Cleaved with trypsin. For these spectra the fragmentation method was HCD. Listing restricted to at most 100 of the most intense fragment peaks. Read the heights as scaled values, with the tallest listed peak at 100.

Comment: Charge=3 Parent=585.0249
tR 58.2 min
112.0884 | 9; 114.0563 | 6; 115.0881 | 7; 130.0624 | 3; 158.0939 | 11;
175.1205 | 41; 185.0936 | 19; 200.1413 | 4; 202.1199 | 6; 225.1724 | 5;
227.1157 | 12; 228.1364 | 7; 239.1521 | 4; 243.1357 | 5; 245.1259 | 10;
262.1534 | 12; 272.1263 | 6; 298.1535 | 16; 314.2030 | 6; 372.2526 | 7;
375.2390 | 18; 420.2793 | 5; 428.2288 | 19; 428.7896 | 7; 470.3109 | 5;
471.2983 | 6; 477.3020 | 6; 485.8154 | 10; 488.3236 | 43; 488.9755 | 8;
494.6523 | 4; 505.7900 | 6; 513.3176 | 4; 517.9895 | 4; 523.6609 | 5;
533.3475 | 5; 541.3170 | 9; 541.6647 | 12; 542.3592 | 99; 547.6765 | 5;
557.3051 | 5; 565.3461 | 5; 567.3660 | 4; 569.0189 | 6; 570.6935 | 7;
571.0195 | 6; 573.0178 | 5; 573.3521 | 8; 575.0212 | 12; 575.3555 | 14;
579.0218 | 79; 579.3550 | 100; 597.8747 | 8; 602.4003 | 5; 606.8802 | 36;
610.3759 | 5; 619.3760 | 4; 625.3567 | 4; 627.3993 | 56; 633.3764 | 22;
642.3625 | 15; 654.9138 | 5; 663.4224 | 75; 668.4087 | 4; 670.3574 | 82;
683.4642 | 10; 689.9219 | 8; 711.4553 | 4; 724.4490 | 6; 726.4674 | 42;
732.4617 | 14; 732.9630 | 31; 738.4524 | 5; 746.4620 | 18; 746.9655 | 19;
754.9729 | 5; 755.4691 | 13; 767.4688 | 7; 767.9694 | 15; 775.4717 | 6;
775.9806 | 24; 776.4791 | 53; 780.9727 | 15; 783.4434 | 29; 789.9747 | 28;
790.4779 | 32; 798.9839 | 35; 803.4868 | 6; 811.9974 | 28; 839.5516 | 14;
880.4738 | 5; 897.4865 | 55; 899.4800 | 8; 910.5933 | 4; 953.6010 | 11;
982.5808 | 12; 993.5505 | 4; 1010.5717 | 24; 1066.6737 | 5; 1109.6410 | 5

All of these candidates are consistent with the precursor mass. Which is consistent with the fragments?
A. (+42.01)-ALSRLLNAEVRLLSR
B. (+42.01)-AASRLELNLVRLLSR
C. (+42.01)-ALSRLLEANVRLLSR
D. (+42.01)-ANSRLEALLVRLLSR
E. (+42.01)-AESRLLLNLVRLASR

B, (+42.01)-AASRLELNLVRLLSR.

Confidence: 99%
Ions assigned:
* 112.0884 = Imm-R-NH3
* 114.0563 = b1
* 158.0939 = y1-NH3
* 175.1205 = y1
* 185.0936 = b2
* 200.1413 = internal-LN-CO
* 228.1364 = internal-LN
* 243.1357 = internal-LE
* 245.1259 = y2-NH3
* 262.1534 = y2
* 272.1263 = b3
* 314.2030 = y5-NH3++
* 372.2526 = y6++
* 375.2390 = y3
* 420.2793 = y7-NH3++
* 428.2288 = b4
* 428.7896 = y7++
* 470.3109 = y4-H2O
* 471.2983 = y4-NH3
* 477.3020 = y8-NH3++
* 485.8154 = y8++
* 488.3236 = y4
* 494.6523 = y12+++
* 505.7900 = b9++
* 513.3176 = a5
* 523.6609 = y13+++
* 533.3475 = y9-H2O++
* 541.3170 = b5
* 542.3592 = y9++
* 579.0218 = precursor-H2O+++
* 579.3550 = precursor-NH3+++
* 597.8747 = y10-H2O++
* 606.8802 = y10++
* 627.3993 = y5-NH3
* 633.3764 = b11++
* 642.3625 = a6
* 654.9138 = y11-NH3++
* 663.4224 = y11++
* 670.3574 = b6
* 689.9219 = b12++
* 726.4674 = y6-NH3
* 732.4617 = y12-H2O++
* 732.9630 = y12-NH3++
* 746.4620 = b13++
* 746.9655 = b13++ 13C
* 775.9806 = y13-H2O++
* 776.4791 = y13-NH3++
* 780.9727 = b14-H2O++
* 783.4434 = b7
* 789.9747 = b14++
* 790.4779 = b14++ 13C
* 811.9974 = y14-NH3++
* 839.5516 = y7-NH3
* 897.4865 = b8
* 953.6010 = y8-NH3
* 982.5808 = a9
* 993.5505 = b9-NH3
* 1010.5717 = b9
* 1066.6737 = y9-NH3
* 1109.6410 = b10